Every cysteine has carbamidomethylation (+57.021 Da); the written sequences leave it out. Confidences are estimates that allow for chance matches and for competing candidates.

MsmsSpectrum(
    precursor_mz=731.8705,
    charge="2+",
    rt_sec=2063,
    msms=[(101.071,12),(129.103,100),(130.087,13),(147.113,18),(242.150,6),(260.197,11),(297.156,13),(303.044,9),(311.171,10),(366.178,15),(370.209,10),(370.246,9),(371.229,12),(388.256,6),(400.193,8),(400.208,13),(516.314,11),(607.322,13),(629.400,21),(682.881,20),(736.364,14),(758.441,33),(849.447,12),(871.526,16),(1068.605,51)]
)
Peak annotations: Imm-Q 101.071, y1-H2O+ 129.103, y1-NH3+ 130.087, y1+ 147.113, int(QL) 242.150, y2+ 260.197, b3+ 297.156, b4-H3PO4+ 366.178, int(LQQ) 370.209, y3-H2O+ 370.246, y3-NH3+ 371.229, y3+ 388.256, y4+ 516.314, b6-H3PO4+ 607.322, y5+ 629.400, precursor-H3PO4++ 682.881, b7-H3PO4+ 736.364, y6+ 758.441, b8-H3PO4+ 849.447, y7+ 871.526, y9-H3PO4+ 1068.605
Best match: [Gln->pyro-Glu]-QGKS[Phospho]QLELQQLK (99%)
Cleavages seen: 8 of 11 | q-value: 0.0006 | From protein: Breast cancer anti-estrogen resistance protein 1 (BCAR1, P56945) | Position in protein: 691-702 | Neutral mass: 1461.726 Da | Residues the ladder does not order: Q1-K3, S4-Q5

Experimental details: Source species: Homo sapiens. Conditions of this sample: strain: U2OS; material: cells; genotype: stable HA-RelA expression; treatment: etoposide; dose: 50 µM; time: 30 min; medium: DMEM with 10% FBS; extract: anti-HA RelA immunoprecipitation, TiO2 phosphopeptide enrichment. Cleaved with trypsin. Data were collected with HCD fragmentation on Q Exactive HF.